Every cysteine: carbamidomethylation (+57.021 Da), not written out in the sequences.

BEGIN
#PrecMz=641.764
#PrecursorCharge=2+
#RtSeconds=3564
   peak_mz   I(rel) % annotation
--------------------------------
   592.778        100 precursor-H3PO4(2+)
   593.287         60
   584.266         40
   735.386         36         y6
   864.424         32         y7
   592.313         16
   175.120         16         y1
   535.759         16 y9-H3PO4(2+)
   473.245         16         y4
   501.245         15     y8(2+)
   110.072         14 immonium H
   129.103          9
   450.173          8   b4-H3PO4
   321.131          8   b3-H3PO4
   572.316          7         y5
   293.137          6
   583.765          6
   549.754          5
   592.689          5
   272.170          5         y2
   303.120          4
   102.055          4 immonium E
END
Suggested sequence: NS(ph)HEYVNSPR
Conf.: near certain, 99%
Modifications: phosphorylation on S2 | Monoisotopic mass: 1281.5139 Da | Share of listed intensity explained: 65% | Bond coverage: 7 of 9 | Protein: Tight junction protein ZO-1 (zoo-1, Q8I103) | Organism: Caenorhabditis elegans | Precursor neutral mass: 1281.513 Da

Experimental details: organism=Caenorhabditis elegans. Conditions of this sample: material: whole animals, neuronal proteins labelled by TurboID; genotype: pan-neuronal pkc-1(A160E) gain of function; pan-neuronal TurboID; time: young adult; extract: streptavidin-enriched proteins, phosphopeptides. Digestion: trypsin. The mass spectrometer used was Q Exactive HF, with HCD as the fragmentation method.